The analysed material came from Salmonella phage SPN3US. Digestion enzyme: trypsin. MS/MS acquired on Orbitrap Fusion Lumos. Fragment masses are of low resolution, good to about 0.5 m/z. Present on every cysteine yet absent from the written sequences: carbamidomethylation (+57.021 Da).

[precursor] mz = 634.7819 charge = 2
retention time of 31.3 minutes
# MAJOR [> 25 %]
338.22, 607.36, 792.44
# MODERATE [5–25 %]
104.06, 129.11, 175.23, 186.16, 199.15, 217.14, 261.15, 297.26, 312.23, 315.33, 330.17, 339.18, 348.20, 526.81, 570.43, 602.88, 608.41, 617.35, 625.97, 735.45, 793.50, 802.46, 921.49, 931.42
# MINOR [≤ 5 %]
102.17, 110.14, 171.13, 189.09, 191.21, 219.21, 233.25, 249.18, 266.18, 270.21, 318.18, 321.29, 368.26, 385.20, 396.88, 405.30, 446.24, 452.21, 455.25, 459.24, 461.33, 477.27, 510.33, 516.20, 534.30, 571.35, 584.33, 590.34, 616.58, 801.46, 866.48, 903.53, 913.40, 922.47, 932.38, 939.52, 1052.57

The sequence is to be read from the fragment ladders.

From precursor m/z 634.7819 and charge 2+, the neutral mass comes to 1267.549 Da.

In the y series, reading runs from the C-terminus and begins at water plus a proton (19.018):
y1 175.23: +156.21 = R
y2 338.22: +162.99 = Y
y4 510.33: +172.11 = possibly A + T, or D + G (order not shown)
y5 607.36: +97.03 = P
y6 735.45: +128.09 = K/Q
y7 792.44: +56.99 = G
y8 921.49: +129.05 = E
y9 1052.57: +131.08 = M
Remainder from the last y ion to MH+: 215.99 = possibly D + T, or E + S (order not shown)

The b ions, taken from the N-terminus, build up from a proton (1.007):
b2 217.14: +216.13 = possibly D + T, or E + S (order not shown)
b3 348.20: +131.06 = M
b4 477.27: +129.07 = E
b5 534.30: +57.03 = G
b? 931.42: +397.12 = a gap, left open
Last b ion to whole peptide (MH+, less water): 319.13 = possibly R + Y (order not shown)

So far the sequence reads (216.13 Da)MEG(K/Q)P(172.11 Da)YR, with masses in place of the unread parts.

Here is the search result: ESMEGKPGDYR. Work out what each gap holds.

216.13: ES, 216.075 by calculation
172.11: GD, 172.048 by calculation
Whole peptide: calculated 1267.550 Da, measured 1267.549.

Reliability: 0.99
Peak annotations:
m/z 175.23: y1
m/z 338.22: y2
m/z 510.33: y4
m/z 607.36: y5
m/z 735.45: y6
m/z 368.26: y6(2+)
m/z 792.44: y7
m/z 396.88: y7(2+)
m/z 921.49: y8
m/z 461.33: y8(2+)
m/z 1052.57: y9
m/z 526.81: y9(2+)
m/z 570.43: y10(2+)
m/z 217.14: b2
m/z 348.20: b3
m/z 477.27: b4
m/z 534.30: b5
m/z 931.42: b9
m/z 321.29: y2-NH3
m/z 590.34: y5-NH3
m/z 199.15: b2-H2O
m/z 330.17: b3-H2O
m/z 459.24: b4-H2O
m/z 516.20: b5-H2O
m/z 913.40: b9-H2O
m/z 102.17: a1
m/z 189.09: a2
m/z 625.97: precursor-H2O(2+)
m/z 104.06: imm M
m/z 608.41: y5 M+1
m/z 793.50: y7 M+1
m/z 922.47: y8 M+1
m/z 932.38: b9 M+1